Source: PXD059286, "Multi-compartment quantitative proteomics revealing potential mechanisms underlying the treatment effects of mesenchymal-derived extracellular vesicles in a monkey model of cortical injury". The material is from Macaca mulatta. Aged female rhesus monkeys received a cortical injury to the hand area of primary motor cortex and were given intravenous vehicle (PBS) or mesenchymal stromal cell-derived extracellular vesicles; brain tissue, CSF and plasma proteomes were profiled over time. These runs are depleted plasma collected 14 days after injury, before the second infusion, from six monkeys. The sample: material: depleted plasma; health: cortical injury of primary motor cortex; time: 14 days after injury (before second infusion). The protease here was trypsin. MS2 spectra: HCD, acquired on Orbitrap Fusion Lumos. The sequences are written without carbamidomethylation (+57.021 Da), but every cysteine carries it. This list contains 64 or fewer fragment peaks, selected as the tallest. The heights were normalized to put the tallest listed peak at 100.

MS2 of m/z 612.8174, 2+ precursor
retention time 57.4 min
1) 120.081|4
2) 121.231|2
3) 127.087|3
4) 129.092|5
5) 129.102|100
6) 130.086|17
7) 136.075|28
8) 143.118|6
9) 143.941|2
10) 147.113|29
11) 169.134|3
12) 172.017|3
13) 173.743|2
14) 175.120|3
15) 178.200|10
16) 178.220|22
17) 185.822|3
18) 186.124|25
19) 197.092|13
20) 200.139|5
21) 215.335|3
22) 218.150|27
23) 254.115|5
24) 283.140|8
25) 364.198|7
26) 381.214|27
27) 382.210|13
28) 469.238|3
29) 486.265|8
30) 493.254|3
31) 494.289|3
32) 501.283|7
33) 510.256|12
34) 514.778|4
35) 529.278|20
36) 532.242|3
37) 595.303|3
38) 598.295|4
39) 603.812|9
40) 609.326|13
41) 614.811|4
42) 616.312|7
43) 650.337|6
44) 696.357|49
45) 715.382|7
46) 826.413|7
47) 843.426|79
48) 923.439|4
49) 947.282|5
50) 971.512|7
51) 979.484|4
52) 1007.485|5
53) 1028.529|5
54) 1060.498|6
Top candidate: VN[-17.0265]GKFSVEYAK (favoured, 75%); else none of these (outside chance, 25%)
Peak assignments: 147.11 = y1 | 218.15 = y2 | 381.21 = y3 | 510.26 = y4 | 609.33 = y5 | 696.36 = y6 | 843.43 = y7 | 971.51 = y8 | 486.27 = y8^2 | 514.78 = y9^2 | 197.09 = b2 | 254.12 = b3 | 382.21 = b4 | 529.28 = b5 | 616.31 = b6 | 715.38 = b7 | 1007.49 = b9 | 129.10 = y1-18 | 130.09 = y1-17 | 200.14 = y2-18 | 364.20 = b4-18 | 598.30 = b6-18 | 826.41 = b8-18 | 501.28 = a5 | 979.48 = a9 | 603.81 = prec-18^2 | 186.12 = internal GK | 283.14 = internal N[-17.0265]GK | 120.08 = F immonium | 136.08 = Y immonium